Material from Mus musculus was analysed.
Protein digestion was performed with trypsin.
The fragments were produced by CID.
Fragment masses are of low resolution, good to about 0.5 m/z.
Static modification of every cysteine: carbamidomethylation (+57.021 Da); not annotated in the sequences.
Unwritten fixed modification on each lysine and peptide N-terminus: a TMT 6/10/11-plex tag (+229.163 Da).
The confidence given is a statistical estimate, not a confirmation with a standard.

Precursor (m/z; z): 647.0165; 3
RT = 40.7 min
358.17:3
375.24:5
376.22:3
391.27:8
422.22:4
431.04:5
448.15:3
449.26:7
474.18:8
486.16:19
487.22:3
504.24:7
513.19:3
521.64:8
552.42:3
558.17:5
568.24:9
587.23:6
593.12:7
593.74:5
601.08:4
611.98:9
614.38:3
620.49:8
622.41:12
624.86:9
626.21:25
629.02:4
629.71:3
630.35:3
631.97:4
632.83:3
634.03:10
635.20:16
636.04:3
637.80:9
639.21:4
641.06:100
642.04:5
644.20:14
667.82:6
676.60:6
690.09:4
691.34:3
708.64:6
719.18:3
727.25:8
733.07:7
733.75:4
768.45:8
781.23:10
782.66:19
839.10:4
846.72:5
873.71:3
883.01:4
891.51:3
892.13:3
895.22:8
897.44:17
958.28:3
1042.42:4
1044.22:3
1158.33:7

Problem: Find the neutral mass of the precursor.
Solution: Take the m/z, subtract 1.00728, multiply what remains by 3, and you get 1938.028 Da.

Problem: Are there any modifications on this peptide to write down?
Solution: None to report.

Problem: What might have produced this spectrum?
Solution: {"QQPGQEFNHGLVLSR": "firm"}

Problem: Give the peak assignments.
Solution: b1 358.17 | y8 2+ 448.15 | y4 474.18 | b2 486.16 | b2 13C 487.22 | y9 2+ 521.64 | y5 587.23 | y6-H2O 626.21 | precursor-H2O 3+ 641.06 | y6 644.20 | y13 2+ 727.25 | b5 768.45 | y7 781.23 | b14 2+ 883.01 | y8 895.22 | b6 897.44 | y9 1042.42 | b8 1158.33

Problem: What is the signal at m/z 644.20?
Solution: The ion y6 gives the peak at m/z 644.20; it corresponds to the last 6 residues (GLVLSR), charge 1+.

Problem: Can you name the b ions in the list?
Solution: b1, b2, b5, b6, b8 and b14.